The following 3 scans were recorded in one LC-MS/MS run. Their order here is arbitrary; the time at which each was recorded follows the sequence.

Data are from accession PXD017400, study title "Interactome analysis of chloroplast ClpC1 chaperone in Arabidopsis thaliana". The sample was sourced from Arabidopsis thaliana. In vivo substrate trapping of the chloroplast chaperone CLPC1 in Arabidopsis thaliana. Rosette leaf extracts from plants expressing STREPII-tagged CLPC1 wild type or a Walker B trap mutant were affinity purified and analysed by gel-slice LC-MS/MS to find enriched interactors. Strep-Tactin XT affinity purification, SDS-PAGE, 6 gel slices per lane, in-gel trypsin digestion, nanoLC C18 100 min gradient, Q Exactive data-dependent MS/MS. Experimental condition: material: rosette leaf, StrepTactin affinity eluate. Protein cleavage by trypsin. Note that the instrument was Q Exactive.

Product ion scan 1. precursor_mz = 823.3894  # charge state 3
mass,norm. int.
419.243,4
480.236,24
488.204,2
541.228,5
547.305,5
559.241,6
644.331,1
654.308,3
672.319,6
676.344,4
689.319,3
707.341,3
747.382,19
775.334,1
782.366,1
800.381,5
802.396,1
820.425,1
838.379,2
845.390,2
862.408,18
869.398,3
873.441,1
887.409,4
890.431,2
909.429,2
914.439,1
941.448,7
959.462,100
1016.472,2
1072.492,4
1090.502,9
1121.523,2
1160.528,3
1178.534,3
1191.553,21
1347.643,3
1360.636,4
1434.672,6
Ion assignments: 419.243 -> y(3) +PFR; 547.305 -> y(4) +Q; 676.344 -> y(5) +E; 747.382 -> y(6) +A; 862.408 -> y(7) +N[Deamidated]; 959.462 -> y(8) +P; 480.236 -> y(8)^2; 1090.502 -> y(9) +M; 1191.553 -> y(10) +T; 1347.643 -> y(12) +GV; 1434.672 -> y(13) +S; 488.204 -> b(5); 559.241 -> b(6) +A; 672.319 -> b(7) +L; 800.381 -> b(8) +Q; 887.409 -> b(9) +S; 1121.523 -> b(11) +FS; 1178.534 -> b(12) +G; 845.390 -> y(7)-NH3; 941.448 -> y(8)-H2O; 1072.492 -> y(9)-H2O; 541.228 -> b(6)-H2O; 654.308 -> b(7)-H2O; 782.366 -> b(8)-H2O; 869.398 -> b(9)-H2O; 1016.472 -> b(10)-H2O; 1160.528 -> b(12)-H2O; 1360.636 -> b(14)-H2O; 644.331 -> a(7)
Ranked matches:
  SAAEEALQSFSGVTMPN[Deamidated]AEQPFR, very strong, 99%
Elution time: 41.4 minutes

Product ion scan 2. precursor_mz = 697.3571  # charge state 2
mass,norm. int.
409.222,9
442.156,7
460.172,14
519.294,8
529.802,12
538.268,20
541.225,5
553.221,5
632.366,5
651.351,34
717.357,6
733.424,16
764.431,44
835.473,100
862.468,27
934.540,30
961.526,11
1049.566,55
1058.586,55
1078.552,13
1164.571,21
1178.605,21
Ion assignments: 409.222 -> y(3) +YAR; 538.268 -> y(4) +E; 651.351 -> y(5) +I; 764.431 -> y(6) +L; 835.473 -> y(7) +A; 934.540 -> y(8) +V; 1049.566 -> y(9) +D; 1178.605 -> y(10) +E; 460.172 -> b(5); 442.156 -> b(5)-H2O; 541.225 -> b(6)-H2O
Ranked matches:
  SGAEDVALIEYAR, very strong, 99%
Elution time: 30.9 minutes

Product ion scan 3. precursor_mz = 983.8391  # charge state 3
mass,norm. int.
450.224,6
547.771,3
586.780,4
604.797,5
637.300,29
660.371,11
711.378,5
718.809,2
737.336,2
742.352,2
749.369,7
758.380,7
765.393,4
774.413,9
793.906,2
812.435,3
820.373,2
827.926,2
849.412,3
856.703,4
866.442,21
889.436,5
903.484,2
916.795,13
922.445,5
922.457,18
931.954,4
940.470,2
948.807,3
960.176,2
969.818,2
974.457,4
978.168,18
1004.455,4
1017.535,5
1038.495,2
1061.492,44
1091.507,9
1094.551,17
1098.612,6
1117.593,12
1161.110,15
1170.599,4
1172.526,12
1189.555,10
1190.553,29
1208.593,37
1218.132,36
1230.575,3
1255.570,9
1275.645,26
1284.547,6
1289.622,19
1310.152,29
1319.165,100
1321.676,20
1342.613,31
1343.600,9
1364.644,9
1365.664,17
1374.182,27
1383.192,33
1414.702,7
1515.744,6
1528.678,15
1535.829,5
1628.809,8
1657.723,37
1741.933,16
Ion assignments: 637.300 -> y(5); 765.393 -> y(6) +K; 866.442 -> y(7) +T; 1094.551 -> y(9) +LD; 1208.593 -> y(10) +N; 604.797 -> y(10)^2; 1321.676 -> y(11) +L; 1017.535 -> y(17)^2; 1117.593 -> y(19)^2 +TV; 1161.110 -> y(20)^2 +S; 1218.132 -> y(21)^2 +N; 1275.645 -> y(22)^2 +D; 1319.165 -> y(23)^2 +S; 1383.192 -> y(24)^2 +Q; 1414.702 -> b(13); 1515.744 -> b(14) +T; 758.380 -> b(14)^2; 1628.809 -> b(15) +L; 849.412 -> y(7)-NH3; 1310.152 -> y(23)-H2O^2; 1374.182 -> y(24)-H2O^2; 749.369 -> b(14)-H2O^2; 978.168 -> parent-NH3^3
Ranked matches:
  ALQSDNSTVNRVETLLNLDTKPYSDR, very strong, 99%
Elution time: 36.5 minutes